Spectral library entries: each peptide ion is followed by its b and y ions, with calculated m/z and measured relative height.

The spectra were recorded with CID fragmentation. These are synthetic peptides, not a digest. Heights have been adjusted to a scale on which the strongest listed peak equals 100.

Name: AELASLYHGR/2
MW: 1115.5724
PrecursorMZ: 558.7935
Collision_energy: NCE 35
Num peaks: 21
175.1190 1 y1
201.0870 24 b2
232.1404 14 y2
314.1711 30 b3
323.1770 2 y5++
366.6930 13 y6++
369.1993 36 y3
385.2082 13 b4
402.2116 20 y7++
458.7536 100 y8++
472.2402 7 b5
523.2749 10 y9++
532.2626 85 y4
585.3243 7 b6
645.3467 37 y5
732.3787 93 y6
748.3876 4 b7
803.4158 63 y7
885.4465 15 b8
916.4999 24 y8
942.4680 3 b9

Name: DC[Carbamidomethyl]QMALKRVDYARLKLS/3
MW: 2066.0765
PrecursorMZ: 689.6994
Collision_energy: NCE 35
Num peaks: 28
276.0649 10 b2
404.1234 9 b3
424.1937 1 b7++
425.7609 7 y7++
460.3130 1 y4
483.2744 1 y8++
502.2442 4 b8++
535.1639 6 b4
551.7784 10 b9++
606.2010 7 b5
609.2919 55 b10++
610.8591 39 y10++
616.4141 25 y5
674.9066 23 y11++
719.2851 4 b6
731.4487 38 y12++
766.9672 83 y13++
804.3927 6 b13++
832.4874 100 y14++
847.3801 3 b7
850.5145 41 y7
860.9347 6 b14++
896.5167 94 y15++
924.9822 17 b15++
965.5414 7 y8
981.5242 9 b16++
1064.6099 6 y9
1217.5765 3 b10

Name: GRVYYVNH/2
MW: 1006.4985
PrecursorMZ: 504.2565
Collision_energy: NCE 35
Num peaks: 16
156.0768 18 y1
214.1299 2 b2
270.1197 13 y2
313.1983 1 b3
320.1661 2 b5++
369.1881 5 y3
369.7003 1 b6++
426.7218 2 b7++
475.7458 3 y7++
476.2616 27 b4
532.2514 6 y4
639.3250 15 b5
695.3148 3 y5
738.3933 45 b6
794.3832 5 y6
852.4363 100 b7

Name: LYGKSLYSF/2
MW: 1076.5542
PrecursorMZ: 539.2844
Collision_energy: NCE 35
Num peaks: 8
166.0863 1 y1
277.1547 26 b2
401.2107 100 y7++
456.7449 3 b8++
482.7424 3 y8++
529.2657 3 y4
801.4141 76 y7
912.4825 2 b8

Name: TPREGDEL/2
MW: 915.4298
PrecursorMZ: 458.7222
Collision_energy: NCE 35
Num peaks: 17
132.1019 6 y1
199.1077 3 b2
242.6293 36 b4++
261.1445 5 y2
328.6536 19 b6++
355.2088 9 b3
376.1714 5 y3
393.1748 100 b7++
408.1983 34 y7++
433.1929 3 y4
484.2514 5 b4
541.2729 4 b5
562.2355 4 y5
656.2998 40 b6
718.3366 9 y6
785.3424 66 b7
815.3893 4 y7

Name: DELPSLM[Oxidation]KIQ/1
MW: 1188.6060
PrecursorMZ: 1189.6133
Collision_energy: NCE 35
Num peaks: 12
388.2554 3 y3
535.2908 7 y4
542.2457 1 b5
648.3749 2 y5
655.3297 5 b6
735.4069 4 y6
802.3651 8 b7
832.4597 45 y7
930.4601 11 b8
945.5438 29 y8
1043.5442 100 b9
1074.5863 42 y9

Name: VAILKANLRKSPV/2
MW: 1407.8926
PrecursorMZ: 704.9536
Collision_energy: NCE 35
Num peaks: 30
215.1390 8 y2
284.1969 17 b3
302.1711 6 y3
355.7316 2 b7++
397.2809 7 b4
412.2737 4 b8++
430.2660 3 y4
442.7693 2 y8++
490.3242 6 b9++
506.8167 20 y9++
525.3759 7 b5
554.3717 21 b10++
563.3588 39 y10++
586.3671 12 y5
596.4130 18 b6
597.8877 43 b11++
619.9008 27 y11++
646.4141 100 b12++
655.4194 38 y12++
699.4512 4 y6
710.4559 1 b7
813.4941 27 y7
823.5400 5 b8
884.5312 86 y8
979.6411 15 b9
1012.6262 47 y9
1107.7361 14 b10
1125.7102 14 y10
1194.7681 17 b11
1238.7943 2 y11

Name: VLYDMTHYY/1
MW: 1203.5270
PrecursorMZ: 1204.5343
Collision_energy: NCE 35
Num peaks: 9
482.2034 11 y3
583.2511 6 y4
622.2905 1 b5
714.2916 8 y5
723.3382 2 b6
829.3185 4 y6
860.3971 40 b7
992.3818 8 y7
1023.4604 100 b8

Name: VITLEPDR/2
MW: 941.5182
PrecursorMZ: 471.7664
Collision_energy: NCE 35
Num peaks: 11
213.1598 26 b2
314.2074 9 b3
315.1663 2 y5++
365.6901 14 y6++
387.1987 19 y3
422.2322 2 y7++
427.2915 6 b4
516.2413 18 y4
556.3341 12 b5
629.3253 14 y5
730.3730 100 y6

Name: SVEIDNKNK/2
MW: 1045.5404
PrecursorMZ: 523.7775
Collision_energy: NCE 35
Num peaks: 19
187.1077 37 b2
252.1505 1 y4++
261.1557 13 y2
316.1503 34 b3
366.2060 5 y6++
389.2507 5 y3
393.7032 2 b7++
429.2344 10 b4
430.7273 100 y7++
450.7247 3 b8++
480.2614 12 y8++
503.2936 40 y4
544.2613 6 b5
618.3206 53 y5
658.3043 4 b6
731.4046 58 y6
786.3992 8 b7
860.4472 84 y7
900.4421 15 b8

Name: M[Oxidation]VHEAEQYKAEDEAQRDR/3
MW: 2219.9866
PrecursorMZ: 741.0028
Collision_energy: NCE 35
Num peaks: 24
323.1750 5 y5++
384.1700 9 b3
387.6963 27 y6++
445.2097 9 y7++
513.2126 9 b4
545.2496 5 y9++
584.2497 5 b5
609.2971 2 y10++
645.3427 2 y5
690.8287 14 y11++
713.2923 7 b6
724.3115 5 b12++
754.8580 11 y12++
774.3853 7 y6
819.3793 20 y13++
841.3509 2 b7
854.8979 93 y14++
889.4122 2 y7
919.4192 93 y15++
987.9487 100 y16++
1004.4142 2 b8
1023.9447 45 b17++
1037.4829 7 y17++
1447.6158 5 b12

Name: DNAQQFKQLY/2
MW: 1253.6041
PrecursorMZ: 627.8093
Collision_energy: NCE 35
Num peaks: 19
182.0812 3 y1
230.0771 3 b2
295.1652 9 y2
301.1143 2 b3
423.2238 3 y3
429.1729 3 b4
480.7303 21 b8++
513.2744 2 y8++
537.2723 100 b9++
551.3188 12 y4
557.2314 7 b5
698.3872 8 y5
704.2998 10 b6
826.4457 6 y6
832.3948 6 b7
954.5043 3 y7
960.4534 27 b8
1025.5415 2 y8
1073.5375 19 b9

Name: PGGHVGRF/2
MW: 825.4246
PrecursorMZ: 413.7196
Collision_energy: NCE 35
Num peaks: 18
155.0815 10 b2
166.0863 6 y1
212.1030 9 b3
224.6188 1 b5++
308.1717 41 y5++
322.1874 11 y2
331.1801 50 b7++
336.6824 53 y6++
349.1619 41 b4
365.1932 100 y7++
379.2088 95 y3
448.2303 42 b5
478.2773 87 y4
505.2518 3 b6
615.3362 16 y5
661.3528 3 b7
672.3576 25 y6
729.3791 39 y7

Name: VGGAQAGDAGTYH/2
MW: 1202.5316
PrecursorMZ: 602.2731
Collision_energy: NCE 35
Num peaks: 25
214.1186 4 b3
285.1557 8 b4
319.1401 4 y2
396.1696 28 y8++
413.2143 15 b5
420.1878 5 y3
460.1989 7 y9++
477.2092 20 y4
484.2514 22 b6
495.7174 4 y10++
541.2729 5 b7
548.2463 39 y5
552.7389 18 y12++
656.2998 15 b8
663.2733 14 y6
720.2947 100 y7
727.3369 7 b9
784.3584 3 b10
791.3318 92 y8
885.4061 2 b11
919.3904 25 y9
990.4276 3 y10
1047.4490 19 y11
1048.4694 11 b12
1104.4705 3 y12